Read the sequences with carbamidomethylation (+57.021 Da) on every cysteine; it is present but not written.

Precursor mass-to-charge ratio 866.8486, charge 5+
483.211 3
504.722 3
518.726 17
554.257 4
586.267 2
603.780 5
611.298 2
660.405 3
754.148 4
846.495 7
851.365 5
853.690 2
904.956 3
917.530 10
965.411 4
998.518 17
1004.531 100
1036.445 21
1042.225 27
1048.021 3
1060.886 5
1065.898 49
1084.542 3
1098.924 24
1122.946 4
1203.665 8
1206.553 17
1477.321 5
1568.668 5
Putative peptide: none found
Precursor neutral mass: 4329.207 Da

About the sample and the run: The sample was prepared from Arabidopsis thaliana. Recorded for this sample: strain: Col-0; time: 2.5 weeks growth; medium: soil, 16 hour photoperiod. The sample was digested using trypsin. MS used: Q Exactive.